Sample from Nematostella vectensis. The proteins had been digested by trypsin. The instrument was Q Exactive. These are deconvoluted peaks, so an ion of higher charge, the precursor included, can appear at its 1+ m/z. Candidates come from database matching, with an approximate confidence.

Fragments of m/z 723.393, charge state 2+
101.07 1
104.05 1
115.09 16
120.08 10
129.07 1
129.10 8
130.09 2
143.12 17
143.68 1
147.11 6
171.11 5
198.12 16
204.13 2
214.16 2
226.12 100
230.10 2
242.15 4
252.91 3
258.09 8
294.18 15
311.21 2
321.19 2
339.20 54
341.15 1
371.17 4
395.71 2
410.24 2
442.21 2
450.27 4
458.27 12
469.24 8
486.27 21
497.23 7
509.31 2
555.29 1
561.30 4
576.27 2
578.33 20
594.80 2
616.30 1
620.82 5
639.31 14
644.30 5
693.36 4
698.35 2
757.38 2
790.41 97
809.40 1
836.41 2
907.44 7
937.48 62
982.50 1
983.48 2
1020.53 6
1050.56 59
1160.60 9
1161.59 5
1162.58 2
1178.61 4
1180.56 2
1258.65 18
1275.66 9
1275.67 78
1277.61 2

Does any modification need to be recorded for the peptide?
None to report.

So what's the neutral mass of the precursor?
Take the m/z, subtract 1.00728, multiply what remains by 2, and you get 1444.771 Da.

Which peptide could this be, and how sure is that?
AVPQLFPDQGVFK (99%)

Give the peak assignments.
101.07 [imm Q], 120.08 [imm F], 129.10 [y1-H2O], 130.09 [y1-NH3], 143.12 [a2], 147.11 [y1], 171.11 [b2], 198.12 [int PQ-CO], 214.16 [int QL-CO], 226.12 [int PQ], 242.15 [int QL], 294.18 [y2], 339.20 [int PQL], 341.15 [int PDQ], 395.71 [y7^2+], 450.27 [y4], 469.24 [y8^2+], 486.27 [int PQLF], 497.23 [int PDQGV], 509.31 [b5], 561.30 [y5-NH3], 578.33 [y5], 644.30 [int PDQGVF], 693.36 [y6], 698.35 [int PQLFPD], 790.41 [y7], 937.48 [y8], 1050.56 [y9], 1160.60 [y10-H2O], 1161.59 [y10-NH3], 1178.61 [y10], 1258.65 [y11-NH3], 1275.67 [y11]

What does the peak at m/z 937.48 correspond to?
m/z 937.48 = y8; the last 8 residues (FPDQGVFK), charge 1+.

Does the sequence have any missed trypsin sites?
None.